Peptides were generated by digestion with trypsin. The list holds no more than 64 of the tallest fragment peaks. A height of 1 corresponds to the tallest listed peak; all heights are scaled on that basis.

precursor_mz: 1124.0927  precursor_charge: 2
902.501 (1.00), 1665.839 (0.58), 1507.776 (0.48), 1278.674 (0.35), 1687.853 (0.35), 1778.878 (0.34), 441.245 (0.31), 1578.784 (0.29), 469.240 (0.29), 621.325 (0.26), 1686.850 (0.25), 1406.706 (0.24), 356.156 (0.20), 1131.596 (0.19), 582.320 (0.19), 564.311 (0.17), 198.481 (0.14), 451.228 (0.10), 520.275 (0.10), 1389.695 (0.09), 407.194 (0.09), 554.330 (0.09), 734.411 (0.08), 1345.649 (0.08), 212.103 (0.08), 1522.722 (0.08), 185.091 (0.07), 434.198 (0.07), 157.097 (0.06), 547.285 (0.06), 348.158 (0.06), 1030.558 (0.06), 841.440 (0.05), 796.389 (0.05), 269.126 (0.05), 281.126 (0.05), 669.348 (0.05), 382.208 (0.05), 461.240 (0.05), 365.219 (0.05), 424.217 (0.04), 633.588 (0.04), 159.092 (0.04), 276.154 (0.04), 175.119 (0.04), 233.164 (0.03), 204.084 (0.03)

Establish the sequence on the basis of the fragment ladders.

In neutral form, the 2+ precursor at m/z 1124.0927 has a mass of 2246.171 Da.

y series, read from the C-terminus, beginning at water plus a proton (19.018):
y2 276.154: +257.136 = possibly A + W, or E + K, or R + T (order not shown)
y3 407.194: +131.040 = M
y4 520.275: +113.081 = L/I
y5 621.325: +101.050 = T
y6 734.411: +113.086 = L/I
y8 902.501: +168.090 = possibly A + P (order not shown)
y9 1030.558: +128.057 = Q
y10 1131.596: +101.038 = T
y11 1278.674: +147.078 = F
y13 1507.776: +229.102 = possibly Q + T (order not shown)
y15 1665.839: +158.063 = possibly A + S, or G + T (order not shown)
Step from the last y ion to MH+: 581.34 = residues not identified by this step

Series: b; read from: N-terminus; start: a proton (1.007):
b2 185.091: +184.084 = possibly P + S (order not shown)
b4 356.156: +171.065 = possibly G + N (order not shown)
b5 469.240: +113.084 = L/I
b6 582.320: +113.080 = L/I
b7 669.348: +87.028 = S
b9 841.440: +172.092 = possibly A + T (order not shown)

From b 669.348, y 1507.776 and the neutral mass: 71.06 = A
From b 841.440, y 1507.776 and the neutral mass: 101.03 = T
From b 841.440, y 1278.674 and the neutral mass: 128.07 = Q

So far the sequence reads [184.084][171.065]LLSATQFTQ[168.090]LTLM[257.136], with masses in place of the unread parts. Any L could be I.

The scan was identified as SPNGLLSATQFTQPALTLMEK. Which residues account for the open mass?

184.084 Da is SP, whose residues add up to 184.085.
171.065 Da is NG, whose residues add up to 171.064.
168.090 Da is PA, whose residues add up to 168.090.
257.136 Da is EK, whose residues add up to 257.138.
Peptide mass: 2246.162 Da (calculated).

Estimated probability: 99%
Peak annotations: 276.15 y2 | 407.19 y3 | 520.28 y4 | 621.33 y5 | 734.41 y6 | 902.50 y8 | 1030.56 y9 | 1131.60 y10 | 1278.67 y11 | 1507.78 y13 | 1665.84 y15 | 185.09 b2 | 356.16 b4 | 469.24 b5 | 582.32 b6 | 669.35 b7 | 841.44 b9 | 1345.65 b13 | 1389.70 y12-NH3 | 281.13 b3-H2O | 451.23 b5-H2O | 564.31 b6-H2O | 157.10 a2 | 441.25 a5 | 554.33 a6 | 212.10 int(PN) | 269.13 int(PNG) | 382.21 int(PNGL)